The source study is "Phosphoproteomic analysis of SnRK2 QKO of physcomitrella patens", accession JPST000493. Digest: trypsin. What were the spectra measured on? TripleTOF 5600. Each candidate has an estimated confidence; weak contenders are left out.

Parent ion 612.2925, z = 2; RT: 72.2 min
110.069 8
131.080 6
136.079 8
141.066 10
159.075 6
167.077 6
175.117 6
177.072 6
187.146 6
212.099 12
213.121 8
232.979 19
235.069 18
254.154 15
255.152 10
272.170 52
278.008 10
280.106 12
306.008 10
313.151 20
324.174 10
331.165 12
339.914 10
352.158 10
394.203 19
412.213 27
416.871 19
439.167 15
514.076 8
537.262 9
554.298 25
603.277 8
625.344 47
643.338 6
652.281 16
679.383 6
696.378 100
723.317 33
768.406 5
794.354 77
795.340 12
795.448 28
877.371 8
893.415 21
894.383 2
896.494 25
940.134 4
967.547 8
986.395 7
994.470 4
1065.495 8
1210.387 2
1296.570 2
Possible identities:
* GTATVAANVS(+79.97)PR 99%
Monoisotopic mass: 1222.5707 Da
Precursor mass error: -0.2 ppm
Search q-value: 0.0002
Precursor neutral mass: 1222.570 Da
Order not shown by the fragments: G1-T2, N8-V9
Annotation:
110.069 8 [unknown]
131.080 6 [a2]
136.079 8 [unknown]
141.066 10 [b2-H2O]
159.075 6 [b2]
167.077 6 [unknown]
175.117 6 [y1]
177.072 6 [unknown]
187.146 6 [unknown]
212.099 12 [b3-H2O]
213.121 8 [unknown]
232.979 19 [unknown]
235.069 18 [unknown]
254.154 15 [unknown]
255.152 10 [unknown]
272.170 52 [y2]
278.008 10 [unknown]
280.106 12 [unknown]
306.008 10 [unknown]
313.151 20 [b4-H2O]
324.174 10 [unknown]
331.165 12 [b4]
339.914 10 [unknown]
352.158 10 [unknown]
394.203 19 [unknown]
412.213 27 [b5-H2O]
416.871 19 [unknown]
439.167 15 [y3]
514.076 8 [unknown]
537.262 9 [unknown]
554.298 25 [b7-H2O]
603.277 8 [precursor-H2O 2+]
625.344 47 [y6-H3PO4]
643.338 6 [unknown]
652.281 16 [y5]
679.383 6 [unknown]
696.378 100 [y7-H3PO4]
723.317 33 [y6]
768.406 5 [unknown]
794.354 77 [y7]
795.340 12 [unknown]
795.448 28 [y8-H3PO4]
877.371 8 [unknown]
893.415 21 [y8]
894.383 2 [unknown]
896.494 25 [y9-H3PO4]
940.134 4 [unknown]
967.547 8 [y10-H3PO4]
986.395 7 [unknown]
994.470 4 [y9]
1065.495 8 [y10]
1210.387 2 [unknown]
1296.570 2 [unknown]